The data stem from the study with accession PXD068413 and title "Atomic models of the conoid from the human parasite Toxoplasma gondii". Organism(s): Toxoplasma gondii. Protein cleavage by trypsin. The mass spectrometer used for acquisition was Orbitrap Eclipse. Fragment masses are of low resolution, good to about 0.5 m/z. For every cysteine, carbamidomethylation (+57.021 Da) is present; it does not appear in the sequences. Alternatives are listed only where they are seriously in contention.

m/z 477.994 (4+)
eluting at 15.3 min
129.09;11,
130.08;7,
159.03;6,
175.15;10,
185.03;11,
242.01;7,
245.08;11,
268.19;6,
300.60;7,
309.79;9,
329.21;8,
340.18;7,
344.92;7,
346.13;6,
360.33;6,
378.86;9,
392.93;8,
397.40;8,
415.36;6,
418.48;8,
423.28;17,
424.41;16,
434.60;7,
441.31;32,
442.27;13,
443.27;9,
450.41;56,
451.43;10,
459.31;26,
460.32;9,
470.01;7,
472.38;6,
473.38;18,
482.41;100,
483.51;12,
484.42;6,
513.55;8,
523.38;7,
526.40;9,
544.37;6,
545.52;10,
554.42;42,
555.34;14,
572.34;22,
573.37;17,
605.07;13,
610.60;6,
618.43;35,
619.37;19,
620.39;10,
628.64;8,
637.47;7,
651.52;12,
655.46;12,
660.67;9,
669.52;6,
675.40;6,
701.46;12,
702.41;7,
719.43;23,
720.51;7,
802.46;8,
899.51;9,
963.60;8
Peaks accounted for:
b3++ 129.09
y1+ 175.15
y5++ 309.79
b4-H2O+ 340.18
y6++ 360.33
b5-H2O+ 441.31
y3+ 450.41
y3+ isotope 451.43
b5+ 459.31
b5+ isotope 460.32
y8++ 482.41
a6+ 544.37
y10++ 554.42
b6+ 572.34
y11++ 605.07
y5+ 618.43
b13-H2O++ 637.47
y12++ 669.52
b7+ 701.46
y6+ 719.43
y6+ isotope 720.51
b8+ 802.46
y8+ 963.60
First choice: KAGTTLETGSPM[Oxidation]TPAM[Oxidation]KR (very strong)
Modifications: oxidation on M12 and oxidation on M16
Formula: C78H137N23O28S2
Theoretical neutral mass: 1907.9445 Da
Cleavages seen: 10 of 17
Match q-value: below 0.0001
Source protein: Uncharacterized protein (TGME49_320030, A0A125YRH1)
Location: 522-539
Species: Toxoplasma gondii
Stretches of unproven order: K1-G3, G9-S10, P11-M12, P14-A15, M16-K17